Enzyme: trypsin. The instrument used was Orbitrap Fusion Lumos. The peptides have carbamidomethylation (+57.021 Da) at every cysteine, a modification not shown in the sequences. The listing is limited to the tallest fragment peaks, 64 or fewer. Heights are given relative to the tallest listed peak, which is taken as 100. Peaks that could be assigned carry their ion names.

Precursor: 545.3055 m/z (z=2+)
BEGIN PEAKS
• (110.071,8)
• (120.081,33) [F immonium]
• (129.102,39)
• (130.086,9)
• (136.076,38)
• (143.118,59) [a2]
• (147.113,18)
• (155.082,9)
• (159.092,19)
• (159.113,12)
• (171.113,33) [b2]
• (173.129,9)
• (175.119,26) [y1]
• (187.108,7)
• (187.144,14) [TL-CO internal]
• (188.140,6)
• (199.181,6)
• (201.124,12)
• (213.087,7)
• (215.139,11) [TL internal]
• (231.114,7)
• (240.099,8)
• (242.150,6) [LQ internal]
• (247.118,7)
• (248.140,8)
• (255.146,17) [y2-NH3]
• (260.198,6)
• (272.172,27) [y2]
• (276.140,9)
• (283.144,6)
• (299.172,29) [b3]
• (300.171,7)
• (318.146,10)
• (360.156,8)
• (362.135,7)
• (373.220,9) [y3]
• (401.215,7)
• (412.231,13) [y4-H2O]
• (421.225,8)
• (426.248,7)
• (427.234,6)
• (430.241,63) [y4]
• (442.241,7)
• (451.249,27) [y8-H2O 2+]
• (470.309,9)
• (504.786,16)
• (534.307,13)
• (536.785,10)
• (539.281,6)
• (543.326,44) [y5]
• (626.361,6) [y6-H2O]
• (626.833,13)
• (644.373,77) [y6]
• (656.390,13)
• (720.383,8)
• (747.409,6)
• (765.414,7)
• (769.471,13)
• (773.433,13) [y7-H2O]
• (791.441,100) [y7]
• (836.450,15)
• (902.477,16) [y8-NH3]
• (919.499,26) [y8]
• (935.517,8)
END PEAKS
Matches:
  GLQFTLGTPR, 0.99
Mods: none
Calculated monoisotopic mass: 1088.5978 Da
Mass error: -1.3 ppm
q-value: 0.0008
Order taken from the database: G1-L2